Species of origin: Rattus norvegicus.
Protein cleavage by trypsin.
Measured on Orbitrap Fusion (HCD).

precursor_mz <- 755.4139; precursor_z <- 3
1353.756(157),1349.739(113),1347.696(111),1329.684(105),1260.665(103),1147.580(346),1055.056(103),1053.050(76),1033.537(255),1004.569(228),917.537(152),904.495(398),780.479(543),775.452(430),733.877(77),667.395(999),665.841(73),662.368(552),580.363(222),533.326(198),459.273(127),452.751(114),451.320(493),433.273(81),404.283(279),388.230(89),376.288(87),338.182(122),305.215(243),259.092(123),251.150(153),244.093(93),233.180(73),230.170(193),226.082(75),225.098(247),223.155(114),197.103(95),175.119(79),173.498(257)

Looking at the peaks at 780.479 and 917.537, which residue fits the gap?
A difference of 137.058 is observed; it matches histidine (H), residue mass 137.059.

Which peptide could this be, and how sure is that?
- [TMTpro]-VEELEENISHLSEK[TMTpro]	very strong, 99%

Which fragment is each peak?
197.103 internal SH-CO; 223.155 internal HL-CO; 225.098 internal SH; 226.082 internal EN-H2O; 244.093 internal EN; 251.150 internal HL; 259.092 internal EE; 305.215 intact tag; 338.182 internal ISH; 376.288 a1+; 404.283 b1+; 451.320 y1+; 459.273 y5++; 533.326 b2+; 580.363 y2+; 662.368 b3+; 667.395 y3+; 733.877 b10-H2O++; 775.452 b4+; 780.479 y4+; 904.495 b5+; 917.537 y5+; 1004.569 y6+; 1033.537 b6+; 1147.580 b7+; 1260.665 b8+; 1329.684 b9-H2O+; 1347.696 b9+

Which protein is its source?
Formin-like 2 (Fmnl2, A0ABK0LBX3), residues 395 to 408.

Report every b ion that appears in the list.
b1, b2, b3, b4, b5, b6, b7, b8 and b9.

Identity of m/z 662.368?
Assignment for m/z 662.368: b3+, i.e. the first 3 residues (VEE), charge 1+.

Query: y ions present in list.
y1, y2, y3, y4, y5 and y6.